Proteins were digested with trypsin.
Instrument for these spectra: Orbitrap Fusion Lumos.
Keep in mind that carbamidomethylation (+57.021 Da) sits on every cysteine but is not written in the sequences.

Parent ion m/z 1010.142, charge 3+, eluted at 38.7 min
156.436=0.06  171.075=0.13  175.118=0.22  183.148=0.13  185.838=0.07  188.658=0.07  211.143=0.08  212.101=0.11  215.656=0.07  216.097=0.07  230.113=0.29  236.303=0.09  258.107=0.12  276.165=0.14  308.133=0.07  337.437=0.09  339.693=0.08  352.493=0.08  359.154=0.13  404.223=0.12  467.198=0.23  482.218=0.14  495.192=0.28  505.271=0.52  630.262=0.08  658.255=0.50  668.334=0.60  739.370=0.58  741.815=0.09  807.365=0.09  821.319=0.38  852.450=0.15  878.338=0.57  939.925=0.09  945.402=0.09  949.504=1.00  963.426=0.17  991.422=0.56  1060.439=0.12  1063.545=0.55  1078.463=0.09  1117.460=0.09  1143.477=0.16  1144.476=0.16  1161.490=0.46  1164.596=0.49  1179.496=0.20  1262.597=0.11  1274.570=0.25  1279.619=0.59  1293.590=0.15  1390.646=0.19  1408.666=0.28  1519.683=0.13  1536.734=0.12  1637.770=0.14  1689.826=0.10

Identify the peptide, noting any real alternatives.
DANGHYYGISTIVTQEN[+0.9840]TNPLAYTQTR (0.99)

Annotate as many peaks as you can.
y1	175.118
internal PL-CO	183.148
internal PL	211.143
internal NP	212.101
internal TN	216.097
internal TQ	230.113
internal QE	258.107
y2	276.165
internal TQE	359.154
y3	404.223
a5	467.198
b5	495.192
y4	505.271
a6	630.262
b6	658.255
y5	668.334
y6	739.370
b7	821.319
y7	852.450
b8	878.338
y8	949.504
a9	963.426
b9	991.422
b10-H2O	1060.439
y9	1063.545
b10	1078.463
b11-H2O	1161.490
y10	1164.596
b11	1179.496
b12-H2O	1274.570
y11	1279.619
y12-H2O	1390.646
y12	1408.666
y13-NH3	1519.683
y13	1536.734
y14	1637.770